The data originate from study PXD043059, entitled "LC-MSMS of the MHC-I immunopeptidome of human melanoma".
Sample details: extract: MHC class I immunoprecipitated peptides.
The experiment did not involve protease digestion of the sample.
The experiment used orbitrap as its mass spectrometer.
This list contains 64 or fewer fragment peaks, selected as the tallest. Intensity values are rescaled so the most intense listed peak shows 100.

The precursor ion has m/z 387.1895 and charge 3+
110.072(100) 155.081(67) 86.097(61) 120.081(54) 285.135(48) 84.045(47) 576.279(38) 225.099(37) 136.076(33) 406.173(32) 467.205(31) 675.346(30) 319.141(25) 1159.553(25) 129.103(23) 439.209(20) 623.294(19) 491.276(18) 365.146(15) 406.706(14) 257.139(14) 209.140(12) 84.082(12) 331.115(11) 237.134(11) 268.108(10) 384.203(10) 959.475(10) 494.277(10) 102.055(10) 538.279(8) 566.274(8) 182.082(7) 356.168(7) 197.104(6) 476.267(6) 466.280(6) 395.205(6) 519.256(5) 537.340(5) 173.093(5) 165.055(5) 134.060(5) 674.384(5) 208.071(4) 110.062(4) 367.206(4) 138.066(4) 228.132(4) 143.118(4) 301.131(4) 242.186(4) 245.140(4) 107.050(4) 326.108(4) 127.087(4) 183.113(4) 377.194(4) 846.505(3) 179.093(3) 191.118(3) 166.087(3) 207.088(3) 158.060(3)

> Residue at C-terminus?
Residue: tyrosine (Y).

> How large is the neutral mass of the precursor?
1158.547 Da, calculated as (m/z − 1.00728) × 3.

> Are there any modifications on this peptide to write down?
Negative.

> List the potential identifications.
EAFHVGISHY
Assignment confidence: 99%
Close rivals: none

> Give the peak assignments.
imm H (110.072); imm L/I (86.097); imm F (120.081); int(FH) (285.135); imm E-H2O (84.045); y5 (576.279); int(SH) (225.099); imm Y (136.076); y3 (406.173); b4-H2O (467.205); y6 (675.346); y2 (319.141); p (1159.553); b6-H2O (623.294); y7 2+ (406.706); int(FH-CO) (257.139); int(HV-CO) (209.140); int(HV) (237.134); int(FHV) (384.203); y8 (959.475); a1 (102.055); b5-H2O (566.274); y1 (182.082); int(SH-CO) (197.104); int(GISH) (395.205); y4 (519.256); a2 (173.093); y2-H2O (301.131); int(SH-H2O) (207.088)

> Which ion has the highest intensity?
The ion imm H accounts for m/z 110.072: the immonium ion of histidine.

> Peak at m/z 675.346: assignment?
The ion y6 gives the peak at m/z 675.346; it corresponds to the last 6 residues (VGISHY), charge 1+.

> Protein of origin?
Zinc finger protein 416 (ZNF416, Q9BWM5), residues 206 to 215.